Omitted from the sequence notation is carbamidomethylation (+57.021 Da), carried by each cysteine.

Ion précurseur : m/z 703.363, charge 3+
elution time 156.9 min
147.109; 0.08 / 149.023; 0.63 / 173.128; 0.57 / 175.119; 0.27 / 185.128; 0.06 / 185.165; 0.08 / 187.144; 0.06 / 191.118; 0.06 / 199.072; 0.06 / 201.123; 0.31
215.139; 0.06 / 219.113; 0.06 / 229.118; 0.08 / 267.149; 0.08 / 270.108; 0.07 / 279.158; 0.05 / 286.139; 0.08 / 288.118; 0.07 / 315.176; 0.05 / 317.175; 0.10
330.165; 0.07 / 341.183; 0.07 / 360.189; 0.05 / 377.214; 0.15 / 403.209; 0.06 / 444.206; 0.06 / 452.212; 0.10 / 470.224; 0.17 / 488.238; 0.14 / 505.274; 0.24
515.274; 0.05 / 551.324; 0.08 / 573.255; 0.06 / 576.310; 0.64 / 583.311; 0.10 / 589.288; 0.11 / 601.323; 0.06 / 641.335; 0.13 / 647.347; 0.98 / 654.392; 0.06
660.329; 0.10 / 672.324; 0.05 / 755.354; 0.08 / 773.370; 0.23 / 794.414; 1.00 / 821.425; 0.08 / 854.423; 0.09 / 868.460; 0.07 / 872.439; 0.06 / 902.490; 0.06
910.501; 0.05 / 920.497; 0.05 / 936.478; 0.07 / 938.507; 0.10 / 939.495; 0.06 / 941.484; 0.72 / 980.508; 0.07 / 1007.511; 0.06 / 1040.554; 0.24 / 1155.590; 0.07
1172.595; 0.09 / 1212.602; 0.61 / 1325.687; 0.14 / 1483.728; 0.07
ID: RDLNAAPTVYAYLAWPMR (confidence 90%)
Chemical formula: C97H146N26O25S; Backbone bonds with an ion: 8 of 17; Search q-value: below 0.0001
Annotation:
175.119	y1
403.209	y3
589.288	y4
641.335	b6
660.329	y5
821.425	b8-H2O
920.497	b9-H2O
936.478	y7
938.507	b9
1007.511	y8
1155.590	b11-NH3
1172.595	b11

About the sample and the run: The biological source of the sample is Schistosoma mansoni. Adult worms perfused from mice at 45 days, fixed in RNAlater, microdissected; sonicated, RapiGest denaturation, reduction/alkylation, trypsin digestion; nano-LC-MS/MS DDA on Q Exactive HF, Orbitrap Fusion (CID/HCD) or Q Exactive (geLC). The sample: material: male head; time: adult, 45 days after mouse infection; sex: male. The digest was prepared with trypsin.